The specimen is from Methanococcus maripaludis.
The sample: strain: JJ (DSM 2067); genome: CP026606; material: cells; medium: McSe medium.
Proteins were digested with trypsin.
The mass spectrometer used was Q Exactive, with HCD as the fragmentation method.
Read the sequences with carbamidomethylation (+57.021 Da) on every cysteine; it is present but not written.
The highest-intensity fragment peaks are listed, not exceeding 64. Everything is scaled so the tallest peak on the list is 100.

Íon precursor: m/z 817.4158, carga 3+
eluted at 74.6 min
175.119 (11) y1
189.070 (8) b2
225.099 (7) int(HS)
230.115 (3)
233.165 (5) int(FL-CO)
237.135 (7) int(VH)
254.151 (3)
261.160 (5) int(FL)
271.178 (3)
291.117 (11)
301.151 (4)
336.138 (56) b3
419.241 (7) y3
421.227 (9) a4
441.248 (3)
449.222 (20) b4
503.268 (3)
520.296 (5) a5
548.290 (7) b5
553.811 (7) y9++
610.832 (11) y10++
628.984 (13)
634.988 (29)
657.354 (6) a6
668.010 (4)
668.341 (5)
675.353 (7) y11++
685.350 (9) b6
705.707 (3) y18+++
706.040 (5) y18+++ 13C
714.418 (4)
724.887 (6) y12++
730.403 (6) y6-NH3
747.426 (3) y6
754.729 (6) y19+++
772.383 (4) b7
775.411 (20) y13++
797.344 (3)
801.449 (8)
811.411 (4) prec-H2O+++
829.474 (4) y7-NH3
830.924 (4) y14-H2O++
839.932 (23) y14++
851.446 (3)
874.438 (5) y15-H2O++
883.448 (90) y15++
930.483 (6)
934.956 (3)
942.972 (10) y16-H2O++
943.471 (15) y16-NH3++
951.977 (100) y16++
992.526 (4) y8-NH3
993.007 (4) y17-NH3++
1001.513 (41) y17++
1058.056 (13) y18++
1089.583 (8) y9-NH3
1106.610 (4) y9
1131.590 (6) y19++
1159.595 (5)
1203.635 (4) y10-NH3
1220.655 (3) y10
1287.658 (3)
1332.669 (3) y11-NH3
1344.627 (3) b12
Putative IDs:
1) GMFLVHSETVENPYVATRPFR (confident, 99%)
PTMs: none | Elemental formula: C111H168N30O31S | Calculated monoisotopic mass: 2449.2212 Da | Mass error: +1.8 ppm | Share of listed intensity explained: 84% | Cleavages seen: 14 of 20 | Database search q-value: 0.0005